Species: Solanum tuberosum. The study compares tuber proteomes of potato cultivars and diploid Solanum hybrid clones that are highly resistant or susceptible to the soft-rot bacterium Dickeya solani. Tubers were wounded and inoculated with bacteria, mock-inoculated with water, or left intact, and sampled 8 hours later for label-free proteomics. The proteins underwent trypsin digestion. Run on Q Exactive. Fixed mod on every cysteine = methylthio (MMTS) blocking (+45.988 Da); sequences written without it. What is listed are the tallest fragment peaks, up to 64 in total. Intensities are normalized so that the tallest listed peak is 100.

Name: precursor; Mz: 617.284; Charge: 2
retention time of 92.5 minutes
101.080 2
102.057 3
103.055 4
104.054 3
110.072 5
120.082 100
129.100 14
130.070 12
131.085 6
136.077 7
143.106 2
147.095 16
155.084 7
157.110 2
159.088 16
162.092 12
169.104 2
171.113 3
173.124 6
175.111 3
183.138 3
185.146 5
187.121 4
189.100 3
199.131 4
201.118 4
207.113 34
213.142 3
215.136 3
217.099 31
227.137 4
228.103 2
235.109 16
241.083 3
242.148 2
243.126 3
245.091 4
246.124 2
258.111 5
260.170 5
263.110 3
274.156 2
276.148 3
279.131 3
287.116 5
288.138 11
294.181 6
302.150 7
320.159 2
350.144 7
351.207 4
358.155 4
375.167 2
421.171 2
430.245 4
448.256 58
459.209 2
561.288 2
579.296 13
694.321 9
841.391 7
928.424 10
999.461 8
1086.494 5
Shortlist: {"FSASFDMPGFK": "99%"}
PTMs: none; Monoisotopic mass: 1232.5536 Da; Explained intensity: 61%; Backbone bonds with an ion: 9 of 10; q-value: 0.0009; Source protein: Serine hydroxymethyltransferase (KY290_025632, A0ABQ7UW94); Position in protein: 453-463; Order not fixed by the main ion series: F10-K11
Assigned peaks:
101.080 2 n/a
102.057 3 n/a
103.055 4 n/a
104.054 3 M immonium
110.072 5 n/a
120.082 100 F immonium
129.100 14 n/a
130.070 12 n/a
131.085 6 n/a
136.077 7 n/a
143.106 2 n/a
147.095 16 n/a
155.084 7 n/a
157.110 2 n/a
159.088 16 n/a
162.092 12 n/a
169.104 2 n/a
171.113 3 n/a
173.124 6 n/a
175.111 3 n/a
183.138 3 n/a
185.146 5 n/a
187.121 4 n/a
189.100 3 n/a
199.131 4 n/a
201.118 4 n/a
207.113 34 a2
213.142 3 n/a
215.136 3 n/a
217.099 31 b2-H2O
227.137 4 n/a
228.103 2 n/a
235.109 16 b2
241.083 3 n/a
242.148 2 n/a
243.126 3 n/a
245.091 4 n/a
246.124 2 n/a
258.111 5 n/a
260.170 5 n/a
263.110 3 n/a
274.156 2 n/a
276.148 3 n/a
279.131 3 n/a
287.116 5 n/a
288.138 11 b3-H2O
294.181 6 y2
302.150 7 internal PGF
320.159 2 n/a
350.144 7 n/a
351.207 4 y3
358.155 4 n/a
375.167 2 b4-H2O
421.171 2 internal ASFD
430.245 4 y4-H2O
448.256 58 y4
459.209 2 n/a
561.288 2 n/a
579.296 13 y5
694.321 9 y6
841.391 7 y7
928.424 10 y8
999.461 8 y9
1086.494 5 y10